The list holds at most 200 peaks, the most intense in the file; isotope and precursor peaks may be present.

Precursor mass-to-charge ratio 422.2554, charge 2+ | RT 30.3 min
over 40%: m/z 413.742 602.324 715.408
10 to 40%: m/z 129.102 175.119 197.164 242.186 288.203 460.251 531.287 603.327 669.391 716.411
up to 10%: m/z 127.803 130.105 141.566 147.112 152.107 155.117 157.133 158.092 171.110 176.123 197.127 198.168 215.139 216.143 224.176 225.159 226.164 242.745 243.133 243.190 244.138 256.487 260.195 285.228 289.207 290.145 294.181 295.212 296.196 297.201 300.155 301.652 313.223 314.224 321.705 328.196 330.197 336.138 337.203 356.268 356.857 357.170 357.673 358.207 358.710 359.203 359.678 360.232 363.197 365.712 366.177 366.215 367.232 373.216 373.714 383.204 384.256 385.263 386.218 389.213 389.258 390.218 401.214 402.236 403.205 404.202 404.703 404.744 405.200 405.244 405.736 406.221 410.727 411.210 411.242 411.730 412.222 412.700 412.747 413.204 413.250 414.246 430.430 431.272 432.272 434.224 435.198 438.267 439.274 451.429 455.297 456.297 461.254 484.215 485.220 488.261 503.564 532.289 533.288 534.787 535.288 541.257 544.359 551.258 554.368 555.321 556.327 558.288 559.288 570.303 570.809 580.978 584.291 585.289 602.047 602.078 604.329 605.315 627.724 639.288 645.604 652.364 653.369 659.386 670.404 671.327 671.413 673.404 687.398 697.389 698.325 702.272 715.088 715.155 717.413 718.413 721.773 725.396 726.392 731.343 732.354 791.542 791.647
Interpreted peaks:
175.119	y1+ +R
290.145	y2+ +D
389.213	y3+ +V
460.251	y4+ +A
531.287	y5+ +A
602.324	y6+ +A
715.408	y7+ +I
358.207	y7++
242.186	b2+ +KI
313.223	b3+ +A
384.256	b4+ +A
455.297	b5+ +A
554.368	b6+ +V
669.391	b7+ +D
158.092	y1-NH3+
224.176	b2-H2O+
225.159	b2-NH3+
295.212	b3-H2O+
296.196	b3-NH3+
367.232	b4-NH3+
438.267	b5-NH3+
652.364	b7-NH3+
285.228	a3+
356.268	a4+
413.250	p-H2O++
413.742	p-NH3++
171.110	int AV
176.123	y1+ 13C
226.164	b2-NH3+ 13C
243.190	b2+ 13C
297.201	b3-NH3+ 13C
314.224	b3+ 13C
358.710	y7++ 13C
385.263	b4+ 13C
390.218	y3+ 13C
414.246	p-NH3++ 13C
439.274	b5-NH3+ 13C
456.297	b5+ 13C
461.254	y4+ 13C
532.289	y5+ 13C
533.288	y5+ 13C2
603.327	y6+ 13C
604.329	y6+ 13C2
653.369	b7-NH3+ 13C
716.411	y7+ 13C
717.413	y7+ 13C2
718.413	y7+ 13C3
Best match: KIAAAVDR (very high)
Modifications: none
Precursor mass error: -1.4 ppm
Explained intensity: 71%
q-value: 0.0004
Observed mass: 842.496 Da
Order not fixed by the main ion series: none

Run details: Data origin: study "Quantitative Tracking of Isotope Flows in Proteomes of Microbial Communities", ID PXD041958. Sample conditions: organism: acid mine drainage microbial community; material: biofilm; time: time point 0; setting: laboratory bioreactor, 40 °C, aerobic. The digest was prepared with trypsin. Peptides were fragmented with CID and the spectra were recorded on LTQ Orbitrap Velos.